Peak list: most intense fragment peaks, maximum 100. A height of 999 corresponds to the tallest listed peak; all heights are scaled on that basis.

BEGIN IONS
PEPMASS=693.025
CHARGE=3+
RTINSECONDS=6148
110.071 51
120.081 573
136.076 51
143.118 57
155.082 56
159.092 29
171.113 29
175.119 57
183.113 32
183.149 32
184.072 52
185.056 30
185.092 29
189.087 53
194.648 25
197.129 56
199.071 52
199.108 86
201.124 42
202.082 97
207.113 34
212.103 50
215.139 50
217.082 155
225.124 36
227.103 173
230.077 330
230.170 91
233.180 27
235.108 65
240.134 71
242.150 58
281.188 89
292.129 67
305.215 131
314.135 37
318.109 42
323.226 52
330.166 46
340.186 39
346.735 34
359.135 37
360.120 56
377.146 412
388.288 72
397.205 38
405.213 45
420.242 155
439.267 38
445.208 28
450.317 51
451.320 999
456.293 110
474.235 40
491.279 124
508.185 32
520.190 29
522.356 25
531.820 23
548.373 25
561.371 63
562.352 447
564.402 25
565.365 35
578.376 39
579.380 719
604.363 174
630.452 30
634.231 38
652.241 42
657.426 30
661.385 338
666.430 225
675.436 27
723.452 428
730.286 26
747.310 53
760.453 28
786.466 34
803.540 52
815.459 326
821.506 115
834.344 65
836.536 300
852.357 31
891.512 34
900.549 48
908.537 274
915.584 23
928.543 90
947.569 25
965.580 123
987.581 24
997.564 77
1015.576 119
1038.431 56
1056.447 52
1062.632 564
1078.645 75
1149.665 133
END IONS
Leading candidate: NDFMGSLSFGISELQK(+304.21) [0.99]
Modified residues: a TMTpro tag on K16; Elemental formula: C86[13C]7H146N20[15N]2O29S; Bond coverage: 12 of 15; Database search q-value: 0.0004
Peak assignments: y1 (451.320) | y2 (579.380) | immonium F (120.081) | y2-NH3 (562.352) | b3 (377.146) | b2 (230.077) | y5 (908.537) | int. SE (217.082) | whole tag (305.215) | y4 (821.506) | a2 (202.082) | y7 (1078.645) | int. SFG (292.129) | b8-H2O (834.344) | int. SF (235.108) | y2-H2O (561.371) | int. LQ (242.150) | int. GI-CO (143.118) | b3-NH3 (360.120) | b10-H2O (1038.431) | int. SE-CO (189.087) | b7-H2O (747.310) | int. SE-H2O (199.071) | b10 (1056.447) | int. ISE (330.166) | int. LSFG (405.213) | b6 (652.241) | int. SL (201.124) | b6-H2O (634.231) | b3-H2O (359.135) | int. SF-CO (207.113) | y3++ (346.735) | y5-NH3 (891.512) | int. SL-H2O (183.113) | b4 (508.185) | b8 (852.357) | int. GI (171.113) | y3-NH3 (675.436)

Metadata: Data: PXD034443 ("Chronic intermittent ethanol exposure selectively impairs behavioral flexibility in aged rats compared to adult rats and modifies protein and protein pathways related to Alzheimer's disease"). In terms of species, the sample is from Rattus norvegicus. Experimental condition: material: hippocampus; time: young adult (8 weeks old at start); tmt mix: ethanol gavage and water gavage rats; fraction: 3. Cleaved with trypsin. MS instrument: Q Exactive HF.